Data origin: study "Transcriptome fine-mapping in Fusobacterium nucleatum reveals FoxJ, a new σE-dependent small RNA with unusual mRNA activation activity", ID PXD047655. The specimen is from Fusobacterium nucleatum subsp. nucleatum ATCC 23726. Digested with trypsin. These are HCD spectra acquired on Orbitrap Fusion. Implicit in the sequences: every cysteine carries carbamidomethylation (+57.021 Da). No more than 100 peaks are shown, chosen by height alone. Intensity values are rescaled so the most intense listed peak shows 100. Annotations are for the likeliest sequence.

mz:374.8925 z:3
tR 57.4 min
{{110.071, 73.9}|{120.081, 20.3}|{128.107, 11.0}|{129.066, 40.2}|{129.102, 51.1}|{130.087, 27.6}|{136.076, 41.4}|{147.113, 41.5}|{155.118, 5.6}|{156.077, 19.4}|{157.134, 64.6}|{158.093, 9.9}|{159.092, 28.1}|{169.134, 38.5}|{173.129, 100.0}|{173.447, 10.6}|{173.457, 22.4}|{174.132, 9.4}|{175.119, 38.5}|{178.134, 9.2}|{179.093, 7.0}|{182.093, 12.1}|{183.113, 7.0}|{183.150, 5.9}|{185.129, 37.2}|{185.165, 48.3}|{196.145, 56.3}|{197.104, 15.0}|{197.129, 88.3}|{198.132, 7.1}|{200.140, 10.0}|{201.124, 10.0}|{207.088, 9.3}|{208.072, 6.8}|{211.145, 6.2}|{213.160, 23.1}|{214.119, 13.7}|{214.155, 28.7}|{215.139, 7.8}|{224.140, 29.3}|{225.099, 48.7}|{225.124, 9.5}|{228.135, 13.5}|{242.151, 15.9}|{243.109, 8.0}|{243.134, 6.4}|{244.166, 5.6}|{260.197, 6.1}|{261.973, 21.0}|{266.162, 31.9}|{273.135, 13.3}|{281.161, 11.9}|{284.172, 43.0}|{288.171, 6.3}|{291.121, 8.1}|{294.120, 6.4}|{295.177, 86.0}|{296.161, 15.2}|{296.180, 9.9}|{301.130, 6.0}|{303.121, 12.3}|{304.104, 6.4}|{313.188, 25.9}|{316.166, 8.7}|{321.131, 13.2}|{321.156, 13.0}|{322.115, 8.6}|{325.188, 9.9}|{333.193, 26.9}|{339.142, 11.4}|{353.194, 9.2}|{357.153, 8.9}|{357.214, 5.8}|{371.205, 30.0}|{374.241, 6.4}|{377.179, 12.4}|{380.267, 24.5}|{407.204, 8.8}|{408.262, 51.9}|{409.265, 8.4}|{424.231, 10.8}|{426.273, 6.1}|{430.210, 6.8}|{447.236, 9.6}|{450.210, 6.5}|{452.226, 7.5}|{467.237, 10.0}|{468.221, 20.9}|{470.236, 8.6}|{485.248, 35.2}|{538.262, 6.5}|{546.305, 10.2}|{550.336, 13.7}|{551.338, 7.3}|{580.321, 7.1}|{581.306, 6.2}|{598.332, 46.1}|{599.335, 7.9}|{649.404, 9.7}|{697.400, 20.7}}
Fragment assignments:
* 110.071 = imm H
* 129.102 = y1-H2O
* 130.087 = y1-NH3
* 147.113 = y1
* 214.155 = a2
* 224.140 = b2-H2O
* 225.124 = b2-NH3
* 242.151 = b2
* 266.162 = y2-H2O
* 284.172 = y2
* 295.177 = b3-H2O
* 296.161 = b3-NH3
* 296.180 = b3-H2O isotope
* 313.188 = b3
* 321.131 = internal-NSH-H2O
* 339.142 = internal-NSH
* 353.194 = y3-H2O
* 371.205 = y3
* 408.262 = b4-H2O
* 409.265 = b4-H2O isotope
* 426.273 = b4
* 452.226 = internal-LNSH
* 467.237 = y4-H2O
* 468.221 = y4-NH3
* 485.248 = y4
* 580.321 = y5-H2O
* 581.306 = y5-NH3
* 598.332 = y5
* 599.335 = y5 isotope
* 697.400 = y6
Peptide matches:
1) QIALVLNSHK: very high, 99%
From protein: Hydrolase, alpha/beta domain protein (HMPREF0397_0645, D5RBR0)
Position in protein: 511-520
Observed mass: 1121.656 Da